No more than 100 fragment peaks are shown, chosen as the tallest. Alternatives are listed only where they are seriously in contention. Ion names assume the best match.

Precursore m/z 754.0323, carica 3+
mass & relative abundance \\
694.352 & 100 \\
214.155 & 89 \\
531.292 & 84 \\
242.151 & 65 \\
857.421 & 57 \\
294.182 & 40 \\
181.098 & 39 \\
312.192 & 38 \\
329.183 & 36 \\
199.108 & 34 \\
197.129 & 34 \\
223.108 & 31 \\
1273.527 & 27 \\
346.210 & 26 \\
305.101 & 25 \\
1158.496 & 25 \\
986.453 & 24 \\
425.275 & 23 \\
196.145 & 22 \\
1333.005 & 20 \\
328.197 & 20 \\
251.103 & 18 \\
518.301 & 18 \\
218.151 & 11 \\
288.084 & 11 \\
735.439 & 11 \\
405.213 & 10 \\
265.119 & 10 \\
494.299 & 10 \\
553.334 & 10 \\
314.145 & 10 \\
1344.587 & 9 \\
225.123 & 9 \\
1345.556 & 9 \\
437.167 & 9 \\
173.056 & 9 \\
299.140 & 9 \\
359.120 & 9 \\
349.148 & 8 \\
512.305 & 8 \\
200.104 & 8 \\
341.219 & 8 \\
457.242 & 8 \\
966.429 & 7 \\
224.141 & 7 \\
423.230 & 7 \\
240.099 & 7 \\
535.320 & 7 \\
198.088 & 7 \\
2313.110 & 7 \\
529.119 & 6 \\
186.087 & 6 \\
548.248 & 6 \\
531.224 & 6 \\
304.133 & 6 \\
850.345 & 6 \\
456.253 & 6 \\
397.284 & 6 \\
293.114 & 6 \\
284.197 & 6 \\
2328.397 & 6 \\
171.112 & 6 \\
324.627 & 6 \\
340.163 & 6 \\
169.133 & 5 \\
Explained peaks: 171.11 internal PT-CO; 173.06 internal DG; 181.10 internal PT-H2O; 186.09 internal GQ; 199.11 internal PT; 200.10 internal QA; 214.16 a2; 218.15 y2; 223.11 internal SY-CO; 224.14 b2-H2O; 225.12 b2-NH3; 242.15 b2; 251.10 internal SY; 265.12 internal EY-CO; 288.08 internal DGD; 293.11 internal EY; 294.18 internal IPT-H2O; 312.19 internal IPT; 314.15 internal GQQ; 328.20 y3-H2O; 329.18 y3-NH3; 346.21 y3; 359.12 internal ADGD; 423.23 b4-NH3; 425.28 internal IPTI; 437.17 internal SYAD; 457.24 y4-NH3; 512.31 internal PTILS; 531.29 y5; 535.32 b5-H2O; 553.33 b5; 694.35 y6; 735.44 b7-H2O; 857.42 y7; 986.45 y8; 1158.50 y10; 1273.53 y11; 1344.59 y12
ID: QIPTILSYADGDEYYGQQAK
Conf.: high
Molecular formula: C101H150N24O35 | Monoisotopic mass: 2259.0695 Da | Mass error: +2.4 ppm | Backbone bonds with an ion: 11 of 19 | From protein: Ribosome-associated complex subunit SSZ1 (SMACR_01370, A0A8S8ZW18) | Position in protein: 46-65 | Species: Sordaria macrospora

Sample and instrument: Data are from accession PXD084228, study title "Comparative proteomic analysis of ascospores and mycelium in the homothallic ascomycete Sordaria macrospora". The sample was obtained from Sordaria macrospora. Digestion of the proteins employed trypsin. Run on Q Exactive HF, fragmented with HCD.